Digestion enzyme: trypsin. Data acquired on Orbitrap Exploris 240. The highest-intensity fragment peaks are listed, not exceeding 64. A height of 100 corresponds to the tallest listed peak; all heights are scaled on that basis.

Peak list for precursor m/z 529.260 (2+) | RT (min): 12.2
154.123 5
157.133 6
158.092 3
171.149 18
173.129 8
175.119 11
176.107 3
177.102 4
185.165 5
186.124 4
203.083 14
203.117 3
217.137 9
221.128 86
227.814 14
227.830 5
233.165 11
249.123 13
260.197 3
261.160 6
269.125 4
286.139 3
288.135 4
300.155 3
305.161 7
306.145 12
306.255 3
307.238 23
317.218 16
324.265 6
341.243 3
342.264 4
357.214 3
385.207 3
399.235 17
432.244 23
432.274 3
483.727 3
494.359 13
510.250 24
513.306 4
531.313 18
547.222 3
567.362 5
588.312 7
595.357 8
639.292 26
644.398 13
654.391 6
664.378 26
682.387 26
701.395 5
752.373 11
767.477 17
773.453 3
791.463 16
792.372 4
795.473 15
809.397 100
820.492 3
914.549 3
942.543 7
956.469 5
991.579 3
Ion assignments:
809.397: y7
221.128: a2
639.292: y5
510.250: y4
249.123: b2
306.145: b3
175.119: y1
752.373: y6
305.161: y2-17
956.469: y8
288.135: b3-18
792.372: y7-17
300.155: int(GLE)
158.092: y1-17
Possible identities:
#1 TFGLEGMFR - 99%
Elemental formula: C48H72N12O13S | Calculated mass: 1056.5063 Da | Share of listed intensity explained: 42% | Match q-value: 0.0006 | Precursor neutral mass: 1056.505 Da | Order not shown by the fragments: G6-F8